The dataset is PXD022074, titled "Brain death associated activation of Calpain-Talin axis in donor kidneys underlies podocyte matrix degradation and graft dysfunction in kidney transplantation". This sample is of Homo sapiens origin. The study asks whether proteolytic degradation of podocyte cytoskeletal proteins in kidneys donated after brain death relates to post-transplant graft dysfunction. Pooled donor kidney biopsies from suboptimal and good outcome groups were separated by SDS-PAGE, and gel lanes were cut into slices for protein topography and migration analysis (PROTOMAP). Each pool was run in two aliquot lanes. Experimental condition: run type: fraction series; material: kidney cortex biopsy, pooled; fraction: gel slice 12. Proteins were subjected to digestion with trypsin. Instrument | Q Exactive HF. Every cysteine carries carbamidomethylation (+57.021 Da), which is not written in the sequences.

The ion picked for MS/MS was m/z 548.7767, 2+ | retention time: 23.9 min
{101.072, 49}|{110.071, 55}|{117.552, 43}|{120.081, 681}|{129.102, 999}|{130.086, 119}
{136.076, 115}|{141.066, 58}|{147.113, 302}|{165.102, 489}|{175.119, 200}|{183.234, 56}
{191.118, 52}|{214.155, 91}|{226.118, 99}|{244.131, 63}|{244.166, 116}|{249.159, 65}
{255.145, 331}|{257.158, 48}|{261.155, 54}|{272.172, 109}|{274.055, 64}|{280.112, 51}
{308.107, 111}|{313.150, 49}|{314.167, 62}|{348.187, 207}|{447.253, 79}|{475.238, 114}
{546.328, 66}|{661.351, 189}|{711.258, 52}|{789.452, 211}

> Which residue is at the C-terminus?
It is lysine (K).

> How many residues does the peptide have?
Number of residues: 9.

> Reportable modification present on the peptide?
No reportable modification.

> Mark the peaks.
y1 +K 147.113; y2 +N 261.155; y3 +S 348.187; y4 +V 447.253; y5 +V 546.328; y6 +D 661.351; y7 +K 789.452; y8^2 +C 475.238; b2 +FC 308.107; y1-H2O 129.102; y1-NH3 130.086; y2-NH3 244.131; a2 280.112; immonium F 120.081

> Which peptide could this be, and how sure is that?
FCKDVVSNK, very strong